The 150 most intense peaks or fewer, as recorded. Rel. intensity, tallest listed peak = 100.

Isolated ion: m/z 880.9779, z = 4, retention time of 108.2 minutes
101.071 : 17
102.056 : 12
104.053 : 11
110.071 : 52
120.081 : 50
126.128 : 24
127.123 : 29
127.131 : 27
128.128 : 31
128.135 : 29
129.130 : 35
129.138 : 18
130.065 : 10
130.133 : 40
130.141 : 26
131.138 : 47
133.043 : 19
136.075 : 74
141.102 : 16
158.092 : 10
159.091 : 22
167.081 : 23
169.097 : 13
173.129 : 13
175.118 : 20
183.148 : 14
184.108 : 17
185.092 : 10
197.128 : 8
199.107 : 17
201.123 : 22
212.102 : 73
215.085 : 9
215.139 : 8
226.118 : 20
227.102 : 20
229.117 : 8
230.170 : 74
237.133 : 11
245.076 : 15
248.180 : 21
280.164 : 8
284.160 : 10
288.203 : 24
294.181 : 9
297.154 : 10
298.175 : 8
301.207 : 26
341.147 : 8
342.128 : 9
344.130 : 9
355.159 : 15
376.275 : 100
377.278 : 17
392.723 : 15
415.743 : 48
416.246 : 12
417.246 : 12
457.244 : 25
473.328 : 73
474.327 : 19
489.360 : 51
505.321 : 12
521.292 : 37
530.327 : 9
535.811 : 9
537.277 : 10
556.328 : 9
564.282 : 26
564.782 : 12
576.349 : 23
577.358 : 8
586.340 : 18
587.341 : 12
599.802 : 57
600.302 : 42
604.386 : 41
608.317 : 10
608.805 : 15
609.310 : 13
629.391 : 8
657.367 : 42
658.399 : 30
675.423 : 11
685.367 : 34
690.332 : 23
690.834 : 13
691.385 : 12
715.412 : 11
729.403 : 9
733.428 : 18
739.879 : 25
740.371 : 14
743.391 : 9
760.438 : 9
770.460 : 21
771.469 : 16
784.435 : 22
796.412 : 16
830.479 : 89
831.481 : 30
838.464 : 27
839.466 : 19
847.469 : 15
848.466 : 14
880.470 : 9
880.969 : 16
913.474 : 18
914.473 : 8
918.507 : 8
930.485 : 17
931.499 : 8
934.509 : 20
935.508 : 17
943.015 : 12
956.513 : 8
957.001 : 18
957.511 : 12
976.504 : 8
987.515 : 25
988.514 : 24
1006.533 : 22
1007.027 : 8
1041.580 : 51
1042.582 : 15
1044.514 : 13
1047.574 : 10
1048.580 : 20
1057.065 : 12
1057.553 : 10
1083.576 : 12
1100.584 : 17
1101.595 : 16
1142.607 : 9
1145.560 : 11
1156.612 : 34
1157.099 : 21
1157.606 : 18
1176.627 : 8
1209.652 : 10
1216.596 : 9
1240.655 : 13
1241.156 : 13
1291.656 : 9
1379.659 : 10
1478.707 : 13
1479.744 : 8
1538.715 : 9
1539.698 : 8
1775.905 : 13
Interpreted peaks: y_1 376.28, y_2 489.36, y_3 604.39, y_4 733.43, y_5 830.48, y_5^2 415.74, y_7 1041.58, y_7^2 521.29, y_9 1209.65, b_1 301.21, b_4 556.33, b_5 685.37, b_6 784.44, b_7 913.47, b_8 1044.51, b_9 1145.56, b_10 1216.60, b_11 1379.66, b_12 1478.71, b_15 1775.91, b_16^2 957.00, b_17^2 1006.53, b_18^2 1057.07, b_20^2 1156.61, b_22^2 1240.66, y_3-17^2 294.18, y_4-18 715.41, y_13-17^2 796.41, y_16-18^2 956.51, b_19-18^2 1083.58, prec^4 880.97, int AQP 297.15, int NPE 341.15, int PED 342.13, Q immonium 101.07, E immonium 102.06, M immonium 104.05, H immonium 110.07, Y immonium 136.08, cleaved tag 230.17, reporter ion 126.13, reporter ion 127.12, reporter ion 127.13, reporter ion 128.13, reporter ion 128.14, reporter ion 129.13, reporter ion 129.14, reporter ion 130.13, reporter ion 130.14, reporter ion 131.14, y_1 isotope 377.28, y_5^2 isotope 416.25, y_5 isotope 831.48, b_7 isotope 914.47, b_16^2 isotope 957.51, b_17^2 isotope 1007.03, y_7 isotope 1042.58, b_22^2 isotope 1241.16
Best candidate: [TMT6plex]-APSAEVEMTAYVILAHVTAQPAPNPEDLK[TMT6plex]
P(correct): 99%
Precursor mass error: +3.9 ppm; Backbone bonds with an ion: 21 of 28; Protein: Alpha-2-macroglobulin (A2M, Q7SIH1); Protein's organism: Bos taurus; Measured neutral mass: 3519.882 Da

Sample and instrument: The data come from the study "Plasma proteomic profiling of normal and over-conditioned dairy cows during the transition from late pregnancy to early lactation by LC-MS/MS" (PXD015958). Material from Bos taurus was analysed. Sample details: strain: Holstein; material: blood plasma. Digested with trypsin. Which instrument? Q Exactive Plus.